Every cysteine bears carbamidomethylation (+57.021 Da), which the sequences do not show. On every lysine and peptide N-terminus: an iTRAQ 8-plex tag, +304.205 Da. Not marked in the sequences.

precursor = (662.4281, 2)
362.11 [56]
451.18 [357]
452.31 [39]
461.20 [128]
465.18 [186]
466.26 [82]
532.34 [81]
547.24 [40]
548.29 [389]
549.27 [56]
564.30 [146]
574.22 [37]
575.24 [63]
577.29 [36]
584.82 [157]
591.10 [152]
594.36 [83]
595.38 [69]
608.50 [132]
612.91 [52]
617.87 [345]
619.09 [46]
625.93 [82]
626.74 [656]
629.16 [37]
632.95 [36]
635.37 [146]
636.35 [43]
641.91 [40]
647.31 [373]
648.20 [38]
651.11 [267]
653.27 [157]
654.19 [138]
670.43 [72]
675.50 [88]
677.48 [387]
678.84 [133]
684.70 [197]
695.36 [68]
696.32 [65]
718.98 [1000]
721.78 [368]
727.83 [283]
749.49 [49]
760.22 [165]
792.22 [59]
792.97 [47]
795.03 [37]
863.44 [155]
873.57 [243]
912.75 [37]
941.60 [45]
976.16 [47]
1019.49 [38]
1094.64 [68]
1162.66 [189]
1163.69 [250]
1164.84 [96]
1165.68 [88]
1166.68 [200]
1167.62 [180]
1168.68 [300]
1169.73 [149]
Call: GVADLIK [99%]
Modified residues: only the fixed ones; Chemical formula: C46[13C]14H106N14[15N]2O16; Theoretical neutral mass: 1322.8383 Da; Mass error: +2.5 ppm; Share of listed intensity explained: 24%; Backbone bonds with an ion: 6 of 6; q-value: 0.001; Source protein: tRNA(Thr) (cytosine(32)-N(3))-methyltransferase (ABP140, Q08641); Residues: 2-8; Taxon: Saccharomyces cerevisiae
Annotation: 362.11 b1, 451.18 y1, 452.31 y1 M+1, 461.20 b2, 532.34 b3, 547.24 y2-NH3, 564.30 y2, 629.16 b4-H2O, 647.31 b4, 648.20 b4 M+1, 653.27 parent-H2O++, 677.48 y3, 760.22 b5, 863.44 y5, 873.57 b6

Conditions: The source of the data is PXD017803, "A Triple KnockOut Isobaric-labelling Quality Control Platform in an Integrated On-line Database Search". Organism of origin: Saccharomyces cerevisiae. Proteins were digested with trypsin. Fragmentation method: CID. Fragment masses are of low resolution, good to about 0.5 m/z.